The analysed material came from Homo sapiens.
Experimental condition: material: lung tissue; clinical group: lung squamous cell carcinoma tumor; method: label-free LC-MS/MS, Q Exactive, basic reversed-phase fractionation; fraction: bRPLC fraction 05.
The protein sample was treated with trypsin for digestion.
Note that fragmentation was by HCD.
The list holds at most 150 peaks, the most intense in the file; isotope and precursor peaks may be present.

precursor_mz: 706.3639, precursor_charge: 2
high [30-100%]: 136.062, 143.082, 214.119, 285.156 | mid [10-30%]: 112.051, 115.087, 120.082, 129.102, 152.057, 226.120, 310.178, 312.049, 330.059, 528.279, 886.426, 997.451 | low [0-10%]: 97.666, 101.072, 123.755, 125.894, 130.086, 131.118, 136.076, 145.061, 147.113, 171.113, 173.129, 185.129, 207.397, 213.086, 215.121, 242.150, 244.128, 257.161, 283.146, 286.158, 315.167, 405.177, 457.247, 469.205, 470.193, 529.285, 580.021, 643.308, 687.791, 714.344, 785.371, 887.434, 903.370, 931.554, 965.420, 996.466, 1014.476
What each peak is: y1 +K (147.113); y2 +Y (310.178); y3 +F (457.247); y4 +A (528.279); y5 +D (643.308); y6 +A (714.344); y7 +A (785.371); y8 +T (886.426); y9 +Q (1014.476); b1 +(carb)-V (143.082); b2 +A (214.119); b3 +A (285.156); y1-H2O (129.102); y1-NH3 (130.086); y9-H2O (996.466); y9-NH3 (997.451); a1 (115.087); a3 (257.161); internal AL (185.129); internal TAA-H2O (226.120); internal LQ (242.150); internal TAA (244.128); internal ADAF (405.177); Q immonium (101.072); F immonium (120.082); Y immonium (136.076); b2 isotope (215.121); b3 isotope (286.158); y4 isotope (529.285); y8 isotope (887.434)
Putative peptide: (carb)-VAALQTAADAFYK, firm, 99%
Theoretical neutral mass: 1410.7143 Da
Explained intensity: 73%
Bond coverage: 12 of 12
From protein: Vacuolar protein sorting-associated protein 16 homolog (VPS16, Q9H269)
Location: 648-660
Taxon: Homo sapiens
Observed mass: 1410.713 Da
Order not fixed by the main ion series: none